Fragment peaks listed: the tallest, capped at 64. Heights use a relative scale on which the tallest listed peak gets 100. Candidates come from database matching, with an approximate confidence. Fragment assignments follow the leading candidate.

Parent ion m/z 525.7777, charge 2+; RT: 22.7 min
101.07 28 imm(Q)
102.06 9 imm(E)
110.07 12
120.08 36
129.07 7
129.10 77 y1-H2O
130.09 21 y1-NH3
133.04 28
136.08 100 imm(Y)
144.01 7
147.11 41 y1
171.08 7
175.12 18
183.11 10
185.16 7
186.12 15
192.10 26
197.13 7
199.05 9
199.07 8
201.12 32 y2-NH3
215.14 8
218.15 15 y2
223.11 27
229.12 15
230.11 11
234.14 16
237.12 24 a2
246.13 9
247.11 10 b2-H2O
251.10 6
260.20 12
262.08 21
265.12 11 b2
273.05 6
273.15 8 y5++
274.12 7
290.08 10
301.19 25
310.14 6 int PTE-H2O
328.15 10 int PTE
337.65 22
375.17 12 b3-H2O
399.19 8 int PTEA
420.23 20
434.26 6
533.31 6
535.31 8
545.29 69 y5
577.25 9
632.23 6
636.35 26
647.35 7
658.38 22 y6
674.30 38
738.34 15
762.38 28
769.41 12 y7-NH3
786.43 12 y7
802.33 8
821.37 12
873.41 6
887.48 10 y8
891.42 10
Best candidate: YTQLPTEAK
Certainty: 99%
Other candidates: -
Mods: none
Explained intensity: 47%
Bonds covered: 6 of 8
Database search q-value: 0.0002
Protein: Zinc finger ZZ-type and EF-hand domain-containing protein 1-like (LOC116302687, A0A6P8IM40)
Precursor neutral mass: 1049.541 Da
Order not shown by the fragments: P5-E7
Another precursor seems to contribute: C(cam)EDNIC(cam)IK (2+, m/z 526.23): 260.20 is y2 | 290.08 is b2 | 420.23 is y3 | 533.31 is y4 | 632.23 is b5 | 647.35 is y5 | 762.38 is y6 | 891.42 is y7

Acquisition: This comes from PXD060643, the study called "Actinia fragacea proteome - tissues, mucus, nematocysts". The sample was sourced from Actinia fragacea. Proteome survey of the sea anemone Actinia fragacea, comparing the venomous nematocyst extract with four tissues (acrorhagi, tentacles, mesenteric filaments, column) and mucus secretion. Nematocysts were isolated from pooled tentacles of specimen batches, and tissues and mucus were dissected from three specimens, to catalogue toxins, antimicrobial peptides and other bioactive proteins. Sample details: material: nematocysts; extract: SDT buffer protein extract, trypsin digest. Enzyme: trypsin. Which instrument? Q Exactive HF.